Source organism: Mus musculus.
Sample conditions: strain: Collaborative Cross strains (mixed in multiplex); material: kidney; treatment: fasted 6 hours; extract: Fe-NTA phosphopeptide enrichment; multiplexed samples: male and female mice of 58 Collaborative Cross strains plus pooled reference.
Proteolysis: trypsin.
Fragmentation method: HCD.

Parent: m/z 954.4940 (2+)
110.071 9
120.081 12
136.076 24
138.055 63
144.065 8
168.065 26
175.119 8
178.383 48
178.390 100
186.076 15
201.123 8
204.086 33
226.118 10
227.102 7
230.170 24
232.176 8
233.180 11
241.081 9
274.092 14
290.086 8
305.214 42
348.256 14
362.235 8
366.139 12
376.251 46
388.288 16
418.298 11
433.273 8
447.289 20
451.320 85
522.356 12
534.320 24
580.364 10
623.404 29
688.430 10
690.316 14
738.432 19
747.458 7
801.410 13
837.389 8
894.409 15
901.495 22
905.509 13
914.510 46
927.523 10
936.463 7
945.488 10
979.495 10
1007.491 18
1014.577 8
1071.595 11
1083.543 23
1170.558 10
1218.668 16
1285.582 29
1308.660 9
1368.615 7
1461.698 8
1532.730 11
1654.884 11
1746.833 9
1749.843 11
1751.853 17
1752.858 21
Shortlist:
1. (+304.21)-AAY(+79.97)FGIYDTAK(+304.21)	0.99
Modified residues: a TMTpro tag on the N-terminus, phosphorylation on Y3 and a TMTpro tag on K11
Elemental formula: C74[13C]14H133N14[15N]4O26P
Monoisotopic mass: 1906.9727 Da
Mass error: +0.4 ppm
Explained intensity: 43%
Bond coverage: 10 of 10
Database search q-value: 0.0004
Protein match: ADP/ATP translocase 2 (Slc25a5, P51881)
Location: 189-199
Precursor neutral mass: 1906.973 Da
Peak identities: 451.320 -> y1 +K(+304.21), 522.356 -> y2 +A, 623.404 -> y3 +T, 738.432 -> y4 +D, 901.495 -> y5 +Y, 1014.577 -> y6 +I, 1071.595 -> y7 +G, 1218.668 -> y8 +F, 1461.698 -> y9 +Y(+79.97), 1532.730 -> y10 +A, 376.251 -> b1 +(+304.21)-A, 447.289 -> b2 +A, 690.316 -> b3 +Y(+79.97), 837.389 -> b4 +F, 894.409 -> b5 +G, 1007.491 -> b6 +I, 1170.558 -> b7 +Y, 1285.582 -> b8 +D, 1368.615 -> b9-H2O, 348.256 -> a1, 979.495 -> a6, 905.509 -> prec-H3PO4^2+, 945.488 -> prec-H2O^2+, 120.081 -> Imm-F, 136.076 -> Imm-Y, 305.214 -> tag ion